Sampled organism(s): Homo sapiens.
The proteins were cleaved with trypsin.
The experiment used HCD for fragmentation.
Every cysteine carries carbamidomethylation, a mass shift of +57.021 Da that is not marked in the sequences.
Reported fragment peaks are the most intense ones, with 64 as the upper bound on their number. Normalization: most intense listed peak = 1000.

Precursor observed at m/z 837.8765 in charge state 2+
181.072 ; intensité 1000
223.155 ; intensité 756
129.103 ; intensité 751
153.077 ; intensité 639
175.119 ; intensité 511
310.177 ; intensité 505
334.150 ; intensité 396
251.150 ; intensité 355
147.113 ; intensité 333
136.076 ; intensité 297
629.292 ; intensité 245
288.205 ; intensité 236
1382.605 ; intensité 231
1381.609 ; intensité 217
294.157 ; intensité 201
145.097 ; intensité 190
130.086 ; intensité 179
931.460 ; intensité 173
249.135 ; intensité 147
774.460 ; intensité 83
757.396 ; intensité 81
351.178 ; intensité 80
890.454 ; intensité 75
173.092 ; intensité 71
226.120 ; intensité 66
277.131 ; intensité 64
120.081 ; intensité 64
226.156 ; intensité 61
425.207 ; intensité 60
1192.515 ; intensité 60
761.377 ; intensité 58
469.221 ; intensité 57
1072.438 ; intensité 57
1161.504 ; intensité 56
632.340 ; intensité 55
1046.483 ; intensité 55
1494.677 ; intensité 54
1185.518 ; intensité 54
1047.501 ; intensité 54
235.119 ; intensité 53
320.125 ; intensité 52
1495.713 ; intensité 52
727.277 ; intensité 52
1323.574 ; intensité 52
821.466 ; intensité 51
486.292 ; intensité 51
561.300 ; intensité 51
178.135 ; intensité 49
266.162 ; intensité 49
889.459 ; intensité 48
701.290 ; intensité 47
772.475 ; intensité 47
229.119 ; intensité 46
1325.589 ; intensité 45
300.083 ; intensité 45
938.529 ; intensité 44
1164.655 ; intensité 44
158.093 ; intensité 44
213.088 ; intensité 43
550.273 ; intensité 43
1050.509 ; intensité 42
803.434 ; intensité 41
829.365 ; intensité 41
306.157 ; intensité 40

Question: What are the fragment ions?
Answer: {"y1": 147.113, "y2": 310.177, "y3": 425.207, "y5": 629.292, "y6": 757.396, "y8": 931.460, "y9": 1046.483, "y10": 1161.504, "y12": 1381.609, "y13": 1494.677, "b1": 181.072, "b2": 294.157, "b3": 351.178, "y1-18": 129.103, "y1-17": 130.086, "a1": 153.077, "a2": 266.162, "p-17^2": 829.365, "GFD internal": 320.125, "immonium F": 120.081, "immonium Y": 136.076, "y12+i": 1382.605}

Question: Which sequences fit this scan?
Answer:
1. [+43.0058]-HIGYDDSSKGFDYK, probability 99%

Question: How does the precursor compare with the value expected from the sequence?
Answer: The theoretical value, m/z 837.8734, yields a relative error of +3.7 ppm.

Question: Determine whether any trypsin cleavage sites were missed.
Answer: Count: 1. Location: after K9.